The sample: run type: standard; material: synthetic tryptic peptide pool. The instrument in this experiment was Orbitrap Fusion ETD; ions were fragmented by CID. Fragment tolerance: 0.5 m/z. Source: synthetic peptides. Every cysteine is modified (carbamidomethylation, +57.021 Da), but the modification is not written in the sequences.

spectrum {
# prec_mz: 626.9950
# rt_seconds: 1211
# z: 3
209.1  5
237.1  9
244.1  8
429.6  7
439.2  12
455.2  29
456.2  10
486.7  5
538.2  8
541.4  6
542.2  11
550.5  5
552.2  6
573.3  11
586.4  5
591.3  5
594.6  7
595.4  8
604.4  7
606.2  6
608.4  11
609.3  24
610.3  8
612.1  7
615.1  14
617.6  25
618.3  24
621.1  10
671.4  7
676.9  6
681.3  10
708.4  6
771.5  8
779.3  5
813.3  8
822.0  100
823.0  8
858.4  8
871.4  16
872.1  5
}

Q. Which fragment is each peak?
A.
  858.4 y7
  486.7 y8^2 +N
  586.4 y10^2 +AQ
  671.4 y12^2 +GL
  771.5 y14^2 +SL
  822.0 y15^2 +T
  871.4 y16^2 +V
  237.1 b2 +HV
  538.2 b5 +TSL
  595.4 b6 +G
  708.4 b7 +L
  779.3 b8 +A
  681.3 b13^2
  209.1 a2
  621.1 precursor-H2O^3

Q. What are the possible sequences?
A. HVTSLGLAQNPENQSRK
Est. probability: 0.99

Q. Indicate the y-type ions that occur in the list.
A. y7, y8, y10, y12, y14, y15 and y16.

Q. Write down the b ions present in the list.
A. b2, b5, b6, b7, b8 and b13.

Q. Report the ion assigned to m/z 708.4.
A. The signal at m/z 708.4 corresponds to b7, namely the first 7 residues (HVTSLGL), charge 1+.